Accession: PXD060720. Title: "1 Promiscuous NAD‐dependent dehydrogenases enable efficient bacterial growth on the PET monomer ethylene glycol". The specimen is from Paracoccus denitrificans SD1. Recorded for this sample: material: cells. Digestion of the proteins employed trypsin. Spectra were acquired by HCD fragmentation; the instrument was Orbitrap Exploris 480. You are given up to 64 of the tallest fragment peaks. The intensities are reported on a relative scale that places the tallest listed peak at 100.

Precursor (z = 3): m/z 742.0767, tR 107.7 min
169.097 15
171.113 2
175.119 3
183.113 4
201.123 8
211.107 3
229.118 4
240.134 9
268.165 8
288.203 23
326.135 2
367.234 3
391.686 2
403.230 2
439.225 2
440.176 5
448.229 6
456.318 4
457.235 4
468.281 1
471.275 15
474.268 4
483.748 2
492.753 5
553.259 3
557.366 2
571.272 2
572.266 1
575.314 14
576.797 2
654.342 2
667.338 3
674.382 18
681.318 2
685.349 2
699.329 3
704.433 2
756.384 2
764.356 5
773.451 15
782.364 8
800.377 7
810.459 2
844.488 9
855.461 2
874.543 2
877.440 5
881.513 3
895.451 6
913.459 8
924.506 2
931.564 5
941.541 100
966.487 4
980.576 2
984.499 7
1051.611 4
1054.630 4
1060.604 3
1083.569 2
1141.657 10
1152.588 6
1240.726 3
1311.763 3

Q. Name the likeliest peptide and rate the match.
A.
1. EVDGGLQTIAVSLPAVVTADLR, probability 99%

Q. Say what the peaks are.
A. 169.097 internal PA | 171.113 internal GL | 175.119 y1 | 201.123 a2 | 211.107 b2-H2O | 229.118 b2 | 268.165 internal PAV | 288.203 y2 | 326.135 b3-H2O | 367.234 internal PAVV | 403.230 y3 | 440.176 b5-H2O | 457.235 y4-NH3 | 468.281 internal PAVVT | 471.275 y9 2+ | 474.268 y4 | 553.259 b6-H2O | 571.272 b6 | 575.314 y5 | 674.382 y6 | 681.318 b7-H2O | 699.329 b7 | 773.451 y7 | 782.364 b8-H2O | 800.377 b8 | 844.488 y8 | 895.451 b9-H2O | 913.459 b9 | 924.506 y9-NH3 | 941.541 y9 | 966.487 b10-H2O | 984.499 b10 | 1054.630 y10 | 1083.569 b11 | 1141.657 y11 | 1152.588 b12-H2O | 1240.726 y12 | 1311.763 y13
Probably mixed in: LKPSDVAVAVAIEGGLFTPVLK (3+), giving 456.318 y4 | 557.366 y5 | 704.433 y6 | 874.543 y8 | 881.513 b9 | 931.564 y9 | 980.576 b10 | 1051.611 b11 | 1060.604 y10